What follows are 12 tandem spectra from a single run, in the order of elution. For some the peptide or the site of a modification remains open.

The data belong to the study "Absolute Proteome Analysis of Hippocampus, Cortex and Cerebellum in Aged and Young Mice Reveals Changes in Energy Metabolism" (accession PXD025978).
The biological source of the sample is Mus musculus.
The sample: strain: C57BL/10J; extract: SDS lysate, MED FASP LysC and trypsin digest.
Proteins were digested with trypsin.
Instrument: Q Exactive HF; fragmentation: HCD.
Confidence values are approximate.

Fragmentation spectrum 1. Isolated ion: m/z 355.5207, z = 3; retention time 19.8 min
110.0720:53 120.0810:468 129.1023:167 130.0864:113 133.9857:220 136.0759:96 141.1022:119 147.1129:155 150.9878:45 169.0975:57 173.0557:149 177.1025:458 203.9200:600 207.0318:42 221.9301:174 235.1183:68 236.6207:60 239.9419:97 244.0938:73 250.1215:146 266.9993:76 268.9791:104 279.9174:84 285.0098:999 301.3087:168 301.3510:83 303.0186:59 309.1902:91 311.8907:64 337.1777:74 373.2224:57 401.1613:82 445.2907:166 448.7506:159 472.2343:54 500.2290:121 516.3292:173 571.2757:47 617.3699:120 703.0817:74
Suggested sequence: GFDGATAAARK - 0.99
Identified fragments:
147.1129 y1 +K
445.2907 y4 +AAR
516.3292 y5 +A
617.3699 y6 +T
309.1902 y6^2
373.2224 y8^2 +GA
129.1023 y1-H2O
130.0864 y1-NH3
177.1025 a2
244.0938 internal DGA
120.0810 F immonium

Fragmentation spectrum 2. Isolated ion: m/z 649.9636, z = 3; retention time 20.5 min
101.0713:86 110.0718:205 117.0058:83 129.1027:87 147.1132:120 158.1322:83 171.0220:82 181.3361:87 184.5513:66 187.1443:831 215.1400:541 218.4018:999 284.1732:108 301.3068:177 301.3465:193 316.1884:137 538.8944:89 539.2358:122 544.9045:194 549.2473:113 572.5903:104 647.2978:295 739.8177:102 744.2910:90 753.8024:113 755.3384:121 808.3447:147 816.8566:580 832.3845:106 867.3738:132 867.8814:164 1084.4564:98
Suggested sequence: TLTPGGHAEHDGQPYCHK - 0.90
Identified fragments:
147.1132 y1 +K
284.1732 y2 +H
647.2978 y5 +PYC
832.3845 y7 +GQ
1084.4564 y9 +HD
739.8177 y13^2
816.8566 y15^2 +PG
544.9045 y15^3
867.3738 y16^2 +T
215.1400 b2 +TL
316.1884 b3 +T
129.1027 y1-H2O
808.3447 y15-NH3^2
187.1443 a2
549.2473 internal PGGHAE
101.0713 Q immonium
110.0718 H immonium
867.8814 y16^2 iso1

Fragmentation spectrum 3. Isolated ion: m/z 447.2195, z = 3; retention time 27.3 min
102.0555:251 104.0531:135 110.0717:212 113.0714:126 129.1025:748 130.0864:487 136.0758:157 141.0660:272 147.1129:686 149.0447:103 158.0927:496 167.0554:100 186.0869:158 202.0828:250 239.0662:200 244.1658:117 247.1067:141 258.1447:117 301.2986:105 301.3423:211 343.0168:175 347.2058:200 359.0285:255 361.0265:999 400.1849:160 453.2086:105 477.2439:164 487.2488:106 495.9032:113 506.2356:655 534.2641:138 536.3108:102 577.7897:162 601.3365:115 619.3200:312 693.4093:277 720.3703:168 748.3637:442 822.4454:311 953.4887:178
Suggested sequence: NASNMEYRINK - 0.99
Identified fragments:
147.1129 y1 +K
693.4093 y5
347.2058 y5^2
822.4454 y6 +E
953.4887 y7 +M
477.2439 y7^2
534.2641 y8^2 +N
577.7897 y9^2 +S
186.0869 b2 +NA
129.1025 y1-H2O
130.0864 y1-NH3
158.0927 a2
102.0555 E immonium
104.0531 M immonium
136.0758 Y immonium

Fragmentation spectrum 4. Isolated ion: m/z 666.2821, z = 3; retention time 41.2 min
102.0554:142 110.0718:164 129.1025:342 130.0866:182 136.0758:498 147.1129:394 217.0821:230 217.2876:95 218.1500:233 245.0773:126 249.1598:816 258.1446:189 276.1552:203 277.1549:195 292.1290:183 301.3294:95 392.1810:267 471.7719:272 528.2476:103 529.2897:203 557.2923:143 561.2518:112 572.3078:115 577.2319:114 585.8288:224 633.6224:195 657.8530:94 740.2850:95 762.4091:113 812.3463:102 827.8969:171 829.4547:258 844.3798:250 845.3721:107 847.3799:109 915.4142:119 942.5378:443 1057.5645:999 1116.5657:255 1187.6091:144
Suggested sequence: DESVARADAHS(ph)MELEEK - 0.98
Identified fragments:
147.1129 y1 +K
276.1552 y2 +E
577.2319 y9^2
245.0773 b2 +DE
844.3798 b8
915.4142 b9 +A
740.2850 b13^2
129.1025 y1-H2O
130.0866 y1-NH3
258.1446 y2-H2O
847.3799 y7-H3PO4
528.2476 y9-H3PO4^2
827.8969 y15-H3PO4^2
561.2518 b11-H3PO4^2
217.0821 a2
633.6224 parent-H3PO4^3
102.0554 E immonium
110.0718 H immonium

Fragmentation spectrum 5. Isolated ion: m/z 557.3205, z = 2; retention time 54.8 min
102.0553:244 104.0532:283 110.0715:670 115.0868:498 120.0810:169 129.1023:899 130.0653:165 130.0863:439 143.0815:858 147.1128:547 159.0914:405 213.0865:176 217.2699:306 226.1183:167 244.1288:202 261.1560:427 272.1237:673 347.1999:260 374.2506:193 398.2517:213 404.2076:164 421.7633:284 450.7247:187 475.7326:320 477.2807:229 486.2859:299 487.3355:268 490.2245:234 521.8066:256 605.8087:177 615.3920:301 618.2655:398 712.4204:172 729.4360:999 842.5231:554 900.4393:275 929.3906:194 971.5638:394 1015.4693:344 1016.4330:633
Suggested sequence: AAELNQLRAK - 0.99
Identified fragments:
147.1128 y1 +K
374.2506 y3 +RA
487.3355 y4 +L
615.3920 y5 +Q
729.4360 y6 +N
842.5231 y7 +L
421.7633 y7^2
971.5638 y8 +E
486.2859 y8^2
521.8066 y9^2 +A
143.0815 b2 +AA
272.1237 b3 +E
129.1023 y1-H2O
130.0863 y1-NH3
477.2807 y8-H2O^2
115.0868 a2
244.1288 a3
398.2517 internal QLR
102.0553 E immonium

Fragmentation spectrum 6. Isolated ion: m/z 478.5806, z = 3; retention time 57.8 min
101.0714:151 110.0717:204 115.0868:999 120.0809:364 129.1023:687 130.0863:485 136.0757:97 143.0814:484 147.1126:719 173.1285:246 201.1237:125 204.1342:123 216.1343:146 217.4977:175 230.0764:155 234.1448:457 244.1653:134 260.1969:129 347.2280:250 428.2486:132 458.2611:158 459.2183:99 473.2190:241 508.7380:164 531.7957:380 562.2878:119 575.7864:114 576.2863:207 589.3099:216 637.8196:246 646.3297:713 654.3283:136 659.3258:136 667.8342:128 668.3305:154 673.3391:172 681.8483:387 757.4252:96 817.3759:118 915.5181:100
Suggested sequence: AANDFFRHQLSK - 0.99
Identified fragments:
147.1126 y1 +K
234.1448 y2 +S
347.2280 y3 +L
915.5181 y7
458.2611 y7^2
531.7957 y8^2 +F
589.3099 y9^2 +D
646.3297 y10^2 +N
681.8483 y11^2 +A
143.0814 b2 +AA
129.1023 y1-H2O
130.0863 y1-NH3
216.1343 y2-H2O
637.8196 y10-NH3^2
673.3391 y11-NH3^2
115.0868 a2
173.1285 internal LS-CO
201.1237 internal LS
230.0764 internal ND
101.0714 Q immonium
110.0717 H immonium
120.0809 F immonium

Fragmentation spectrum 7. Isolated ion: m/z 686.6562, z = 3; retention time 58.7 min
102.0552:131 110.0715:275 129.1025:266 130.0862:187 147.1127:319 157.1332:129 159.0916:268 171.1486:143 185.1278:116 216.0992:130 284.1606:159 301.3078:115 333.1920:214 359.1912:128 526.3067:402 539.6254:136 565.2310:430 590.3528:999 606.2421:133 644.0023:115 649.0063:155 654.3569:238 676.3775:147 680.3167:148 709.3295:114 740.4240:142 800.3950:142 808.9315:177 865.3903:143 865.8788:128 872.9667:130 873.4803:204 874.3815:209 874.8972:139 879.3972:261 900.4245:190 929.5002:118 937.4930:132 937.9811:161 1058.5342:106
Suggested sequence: QEAEFGHFHESQSPIWK selected as M+1 - 0.75
Identified fragments:
147.1127 y1 +K
333.1920 y2 +W
800.3950 y13^2
900.4245 y15^2 +AE
129.1025 y1-H2O
130.0862 y1-NH3
526.3067 y4-NH3
680.3167 parent-H2O^3
102.0552 E immonium
110.0715 H immonium
159.0916 W immonium

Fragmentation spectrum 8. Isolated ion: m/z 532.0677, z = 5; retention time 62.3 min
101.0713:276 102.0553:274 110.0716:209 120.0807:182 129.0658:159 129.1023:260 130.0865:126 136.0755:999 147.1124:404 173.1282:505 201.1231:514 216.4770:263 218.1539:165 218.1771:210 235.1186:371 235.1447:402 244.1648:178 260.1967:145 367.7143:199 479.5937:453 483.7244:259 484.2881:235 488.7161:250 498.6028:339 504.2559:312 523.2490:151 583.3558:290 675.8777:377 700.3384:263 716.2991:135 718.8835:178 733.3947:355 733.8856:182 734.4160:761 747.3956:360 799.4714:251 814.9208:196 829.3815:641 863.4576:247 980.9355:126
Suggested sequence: IFRD(-h2o)GEEAGAYDGPRTADGIVSHLK - 0.25; else IFRDGE(-h2o)EAGAYDGPRTADGIVSHLK - 0.10
Identified fragments under the best match:
147.1124 y1 +K
260.1967 y2 +L
484.2881 y4 +SH
583.3558 y5 +V
675.8777 y13^2
733.3947 y14^2 +D
814.9208 y15^2 +Y
700.3384 b6
829.3815 b7 +E
980.9355 b19^2
129.1023 y1-H2O
130.0865 y1-NH3
102.0553 E immonium
110.0716 H immonium
120.0807 F immonium
136.0755 Y immonium

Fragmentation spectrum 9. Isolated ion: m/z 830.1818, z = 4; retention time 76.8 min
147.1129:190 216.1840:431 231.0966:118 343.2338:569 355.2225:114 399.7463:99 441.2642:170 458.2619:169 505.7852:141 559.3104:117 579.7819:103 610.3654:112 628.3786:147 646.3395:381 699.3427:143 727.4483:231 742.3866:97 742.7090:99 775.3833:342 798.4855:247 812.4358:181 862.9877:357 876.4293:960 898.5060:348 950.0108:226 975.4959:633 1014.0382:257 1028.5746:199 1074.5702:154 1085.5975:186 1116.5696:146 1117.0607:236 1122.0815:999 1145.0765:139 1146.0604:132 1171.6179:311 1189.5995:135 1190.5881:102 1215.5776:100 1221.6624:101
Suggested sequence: RLASISVATEGPVTRSVACQTDVVTESTDPVK selected as M+1 - 0.99
Identified fragments:
147.1129 y1 +K
343.2338 y3 +PV
458.2619 y4 +D
559.3104 y5 +T
646.3395 y6 +S
775.3833 y7 +E
876.4293 y8 +T
975.4959 y9 +V
1074.5702 y10 +V
1189.5995 y11 +D
1116.5696 y21^2
1145.0765 y22^2 +G
628.3786 b6
727.4483 b7 +V
798.4855 b8 +A
399.7463 b8^2
1028.5746 b10 +TE
1085.5975 b11 +G
862.9877 b17^2
898.5060 b18^2 +A
950.0108 b19^2 +C
1014.0382 b20^2 +Q
1122.0815 b22^2 +TD
1171.6179 b23^2 +V
610.3654 b6-H2O
355.2225 b7-H2O^2
441.2642 b9-H2O^2
505.7852 b10-H2O^2
231.0966 internal TE

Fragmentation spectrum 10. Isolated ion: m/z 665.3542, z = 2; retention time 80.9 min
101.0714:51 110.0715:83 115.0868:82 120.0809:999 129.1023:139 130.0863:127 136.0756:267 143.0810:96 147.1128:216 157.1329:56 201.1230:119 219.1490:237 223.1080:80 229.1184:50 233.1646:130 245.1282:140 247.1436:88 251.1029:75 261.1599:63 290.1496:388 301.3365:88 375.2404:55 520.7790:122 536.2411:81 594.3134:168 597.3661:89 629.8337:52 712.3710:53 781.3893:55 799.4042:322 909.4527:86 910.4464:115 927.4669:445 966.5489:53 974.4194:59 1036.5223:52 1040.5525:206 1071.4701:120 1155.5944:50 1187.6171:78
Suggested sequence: AAFLQSDRFFK - 0.99
Identified fragments:
147.1128 y1 +K
712.3710 y5
799.4042 y6 +S
927.4669 y7 +Q
1040.5525 y8 +L
520.7790 y8^2
1187.6171 y9 +F
594.3134 y9^2
629.8337 y10^2 +A
143.0810 b2 +AA
290.1496 b3 +F
1036.5223 b9
129.1023 y1-H2O
130.0863 y1-NH3
781.3893 y6-H2O
909.4527 y7-H2O
910.4464 y7-NH3
115.0868 a2
233.1646 internal FL-CO
261.1599 internal FL
101.0714 Q immonium
120.0809 F immonium

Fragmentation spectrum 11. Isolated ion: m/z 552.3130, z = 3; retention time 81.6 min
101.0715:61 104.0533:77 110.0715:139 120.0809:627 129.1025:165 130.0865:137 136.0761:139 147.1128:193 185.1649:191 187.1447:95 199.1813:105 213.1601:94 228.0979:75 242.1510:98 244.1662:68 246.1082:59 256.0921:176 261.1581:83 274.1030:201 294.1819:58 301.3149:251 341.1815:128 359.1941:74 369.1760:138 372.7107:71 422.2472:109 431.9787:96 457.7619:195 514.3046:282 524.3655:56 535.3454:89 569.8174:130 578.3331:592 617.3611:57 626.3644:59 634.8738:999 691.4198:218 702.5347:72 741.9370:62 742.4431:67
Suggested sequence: N(deam)GTILQLAVSPSRAAR - 0.90
Identified fragments:
372.7107 y7^2
422.2472 y8^2 +V
457.7619 y9^2 +A
514.3046 y10^2 +L
578.3331 y11^2 +Q
634.8738 y12^2 +L
691.4198 y13^2 +I
741.9370 y14^2 +T
274.1030 b3 +N(deam)GT
569.8174 y11-NH3^2
626.3644 y12-NH3^2
256.0921 b3-H2O
369.1760 b4-H2O
246.1082 a3
242.1510 internal LQ
101.0715 Q immonium
742.4431 y14^2 iso1

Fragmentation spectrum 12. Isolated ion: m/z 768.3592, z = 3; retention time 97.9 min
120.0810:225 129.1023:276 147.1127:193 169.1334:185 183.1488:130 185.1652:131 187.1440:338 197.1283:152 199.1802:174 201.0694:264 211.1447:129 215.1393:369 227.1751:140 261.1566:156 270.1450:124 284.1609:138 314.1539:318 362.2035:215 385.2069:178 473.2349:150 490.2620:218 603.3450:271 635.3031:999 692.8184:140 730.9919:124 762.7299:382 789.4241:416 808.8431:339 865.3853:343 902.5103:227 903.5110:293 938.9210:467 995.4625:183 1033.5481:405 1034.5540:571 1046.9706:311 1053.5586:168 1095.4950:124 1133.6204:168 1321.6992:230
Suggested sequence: LPCIFICEN(deam)NRYGMGTSVER - 0.85
Identified fragments:
490.2620 y4
635.3031 y11^2
692.8184 y12^2 +N(deam)
808.8431 y14^2 +CE
865.3853 y15^2 +I
938.9210 y16^2 +F
995.4625 y17^2 +I
1046.9706 y18^2 +C
1095.4950 y19^2 +P
211.1447 b2 +LP
314.1539 b3 +C
473.2349 y4-NH3
183.1488 a2
120.0810 F immonium